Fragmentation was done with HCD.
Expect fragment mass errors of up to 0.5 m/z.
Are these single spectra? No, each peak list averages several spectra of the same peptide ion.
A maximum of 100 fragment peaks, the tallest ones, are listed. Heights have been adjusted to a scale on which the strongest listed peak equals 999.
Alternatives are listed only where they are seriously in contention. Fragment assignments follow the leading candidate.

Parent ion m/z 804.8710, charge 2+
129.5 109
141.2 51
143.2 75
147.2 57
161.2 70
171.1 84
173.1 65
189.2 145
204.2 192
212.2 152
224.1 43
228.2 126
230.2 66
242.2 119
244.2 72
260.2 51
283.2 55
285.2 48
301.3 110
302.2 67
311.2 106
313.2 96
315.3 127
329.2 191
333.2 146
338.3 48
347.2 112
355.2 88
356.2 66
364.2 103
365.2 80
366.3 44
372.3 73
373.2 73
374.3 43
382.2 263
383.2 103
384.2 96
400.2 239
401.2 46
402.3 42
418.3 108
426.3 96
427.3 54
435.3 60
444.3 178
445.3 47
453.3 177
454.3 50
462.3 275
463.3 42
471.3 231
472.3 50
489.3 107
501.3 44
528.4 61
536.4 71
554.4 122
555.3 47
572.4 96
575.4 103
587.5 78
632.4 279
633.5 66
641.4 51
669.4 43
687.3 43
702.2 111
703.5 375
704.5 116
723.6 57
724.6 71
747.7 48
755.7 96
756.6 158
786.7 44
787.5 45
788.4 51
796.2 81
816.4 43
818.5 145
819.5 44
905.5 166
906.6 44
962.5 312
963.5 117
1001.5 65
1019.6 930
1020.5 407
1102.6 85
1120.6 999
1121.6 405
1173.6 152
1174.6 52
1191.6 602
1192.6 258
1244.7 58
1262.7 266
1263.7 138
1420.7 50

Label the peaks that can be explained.
y12 = 1120.6, y11 = 1019.6, y13 = 1191.6, y11 isotope = 1020.5, y12 isotope = 1121.6, y7 = 703.5, y10 = 962.5, y6 = 632.4, y4 = 462.3, y14 = 1262.7, y13 isotope = 1192.6, b5-H2O = 400.2, b6-H2O = 471.3, y2 = 204.2, b4-H2O = 329.2, y4-H2O or y9-H2O^2 = 444.3, y9^2 = 453.3, y9 = 905.5, y13-H2O = 1173.6, y3 = 333.2, b2 = 189.2, y8 = 818.5, y14 isotope = 1263.7, y3-H2O = 315.3, b3-H2O = 228.2, y10 isotope = 963.5, b4 = 347.2, b5 = 418.3, b6 = 489.3, y5 = 575.4, b7-H2O = 572.4, y12-H2O = 1102.6, b2-H2O = 171.1, precursor-H2O^2 = 796.2, a2 = 161.2, y6 isotope = 633.5, y11-H2O = 1001.5, y14-H2O = 1244.7, y1 = 147.2, y16 = 1420.7, y8 isotope = 819.5, y4 isotope = 463.3

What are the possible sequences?
STGTAATGGSDAGLEEGK
Certainty: very high